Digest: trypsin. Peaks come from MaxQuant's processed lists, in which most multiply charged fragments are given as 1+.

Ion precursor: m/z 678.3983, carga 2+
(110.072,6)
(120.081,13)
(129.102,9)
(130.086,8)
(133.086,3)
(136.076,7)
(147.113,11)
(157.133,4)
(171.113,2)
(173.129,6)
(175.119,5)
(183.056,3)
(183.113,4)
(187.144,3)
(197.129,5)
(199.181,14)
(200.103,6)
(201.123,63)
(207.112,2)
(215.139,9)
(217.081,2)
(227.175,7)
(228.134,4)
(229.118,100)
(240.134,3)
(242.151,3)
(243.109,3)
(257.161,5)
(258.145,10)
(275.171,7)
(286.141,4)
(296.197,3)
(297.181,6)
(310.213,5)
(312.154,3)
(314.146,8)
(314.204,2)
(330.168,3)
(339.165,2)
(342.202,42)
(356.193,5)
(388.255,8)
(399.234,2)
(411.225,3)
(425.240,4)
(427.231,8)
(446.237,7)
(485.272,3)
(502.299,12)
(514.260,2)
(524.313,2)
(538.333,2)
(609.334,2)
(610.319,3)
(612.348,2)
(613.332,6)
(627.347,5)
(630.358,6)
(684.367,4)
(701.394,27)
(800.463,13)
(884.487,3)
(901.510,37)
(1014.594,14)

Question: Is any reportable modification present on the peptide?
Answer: None to report.

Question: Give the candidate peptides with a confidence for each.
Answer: DLLITVAQNLQK [near certain, 99%]

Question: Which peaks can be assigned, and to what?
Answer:
y1-H2O 129.102
y1-NH3 130.086
y1 147.113
int(VA) 171.113
int(IT-CO) 187.144
int(IT-H2O) 197.129
int(LL-CO) 199.181
int(AQ) 200.103
a2 201.123
int(IT) 215.139
int(LL) 227.175
int(NL) 228.134
b2 229.118
int(LQ) 242.151
int(QN) 243.109
y2-H2O 257.161
y2-NH3 258.145
y2 275.171
int(AQN) 314.146
a3 314.204
b3 342.202
int(QNL) 356.193
y3 388.255
int(AQNL) 427.231
y4-NH3 485.272
y4 502.299
y5-NH3 613.332
y5 630.358
y6-NH3 684.367
y6 701.394
y7 800.463
y8-NH3 884.487
y8 901.510
y9 1014.594

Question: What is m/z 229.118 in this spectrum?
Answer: What appears at m/z 229.118 is b2, namely the first 2 residues (DL), charge 1+.

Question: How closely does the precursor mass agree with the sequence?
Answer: The error is 0.0 ppm relative to the theoretical m/z of 678.3983.

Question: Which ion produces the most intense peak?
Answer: The peak at m/z 229.118 is assigned to b2, which represents the first 2 residues (DL), charge 1+.

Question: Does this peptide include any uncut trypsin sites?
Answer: No, none.